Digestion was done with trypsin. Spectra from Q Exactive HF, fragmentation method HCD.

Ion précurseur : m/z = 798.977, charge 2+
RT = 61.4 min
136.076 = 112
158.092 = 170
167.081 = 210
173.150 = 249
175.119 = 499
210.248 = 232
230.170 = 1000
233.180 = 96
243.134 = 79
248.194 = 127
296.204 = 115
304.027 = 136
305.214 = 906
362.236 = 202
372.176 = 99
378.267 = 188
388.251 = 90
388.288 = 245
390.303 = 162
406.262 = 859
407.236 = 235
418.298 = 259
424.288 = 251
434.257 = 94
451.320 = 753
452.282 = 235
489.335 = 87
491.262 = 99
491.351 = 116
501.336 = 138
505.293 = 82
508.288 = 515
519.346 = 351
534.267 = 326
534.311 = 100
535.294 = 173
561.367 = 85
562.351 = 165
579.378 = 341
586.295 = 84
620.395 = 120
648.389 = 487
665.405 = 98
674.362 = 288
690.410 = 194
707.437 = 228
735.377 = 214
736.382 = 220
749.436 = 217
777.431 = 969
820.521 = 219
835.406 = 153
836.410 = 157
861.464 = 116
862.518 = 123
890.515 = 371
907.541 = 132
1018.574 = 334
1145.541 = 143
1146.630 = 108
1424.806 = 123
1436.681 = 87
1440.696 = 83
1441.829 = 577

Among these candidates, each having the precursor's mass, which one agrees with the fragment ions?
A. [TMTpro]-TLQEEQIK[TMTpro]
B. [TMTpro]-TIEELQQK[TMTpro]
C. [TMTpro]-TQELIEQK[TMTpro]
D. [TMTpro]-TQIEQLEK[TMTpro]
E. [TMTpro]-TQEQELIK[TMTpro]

B, that is, [TMTpro]-TIEELQQK[TMTpro]. The number of matched b and y ions is 4 for A, 11 for B, 6 for C, 4 for D and 4 for E.

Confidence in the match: 99%
What each peak is: tag ion at 305.214 | internal IEE at 372.176 | a1 at 378.267 | b1 at 406.262 | y1 at 451.320 | a2 at 491.351 | b2-H2O at 501.336 | b2 at 519.346 | y2-H2O at 561.367 | y2-NH3 at 562.351 | y2 at 579.378 | a3 at 620.395 | b3 at 648.389 | y3-NH3 at 690.410 | y3 at 707.437 | a4 at 749.436 | b4 at 777.431 | y4 at 820.521 | a5 at 862.518 | b5 at 890.515 | b6 at 1018.574 | b7 at 1146.630